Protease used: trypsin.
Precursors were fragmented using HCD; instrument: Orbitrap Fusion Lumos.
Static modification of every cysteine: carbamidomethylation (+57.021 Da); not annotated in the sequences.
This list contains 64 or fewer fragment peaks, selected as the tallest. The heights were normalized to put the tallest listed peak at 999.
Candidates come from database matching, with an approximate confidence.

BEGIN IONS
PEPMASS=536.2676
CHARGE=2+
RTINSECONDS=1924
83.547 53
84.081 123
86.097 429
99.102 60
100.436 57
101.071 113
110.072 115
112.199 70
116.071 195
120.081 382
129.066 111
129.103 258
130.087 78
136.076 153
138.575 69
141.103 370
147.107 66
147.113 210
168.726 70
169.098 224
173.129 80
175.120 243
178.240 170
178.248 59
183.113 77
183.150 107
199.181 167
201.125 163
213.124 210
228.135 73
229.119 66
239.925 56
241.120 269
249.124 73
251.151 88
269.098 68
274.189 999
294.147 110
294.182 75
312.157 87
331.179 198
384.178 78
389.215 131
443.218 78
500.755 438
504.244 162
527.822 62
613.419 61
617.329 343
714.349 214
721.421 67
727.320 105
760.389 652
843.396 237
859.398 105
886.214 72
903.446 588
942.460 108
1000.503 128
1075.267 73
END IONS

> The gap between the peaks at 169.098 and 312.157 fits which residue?
The gap amounts to 143.059; the matching residue is glutamate (E) with methylation at residue mass 143.058.

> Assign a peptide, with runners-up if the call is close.
APE[Methyl]E[Methyl]LDDVR (0.90)

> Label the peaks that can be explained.
m/z 274.189: y2
m/z 760.389: y6
m/z 903.446: y7
m/z 500.755: y8++
m/z 86.097: Imm-L/I
m/z 141.103: a2
m/z 617.329: y5
m/z 241.120: PE[Methyl] internal
m/z 175.120: y1
m/z 169.098: b2
m/z 213.124: PE[Methyl]-CO internal
m/z 201.125: LD-CO internal
m/z 504.244: y4
m/z 389.215: y3
m/z 1000.503: y8
m/z 294.147: b3-H2O
m/z 727.320: PE[Methyl]E[Methyl]LDD internal
m/z 312.157: b3
m/z 443.218: y7-H2O++
m/z 384.178: PE[Methyl]E[Methyl] internal
m/z 229.119: LD internal

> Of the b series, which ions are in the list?
b2 and b3.

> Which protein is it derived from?
Peptidylprolyl isomerase (CTM53_03500, A0A2A6EPW9), residues 414 to 422 (not unique: other genes encoding it, 10).

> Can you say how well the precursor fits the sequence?
The calculated m/z equals 536.2695; accordingly, the error equals -3.5 ppm.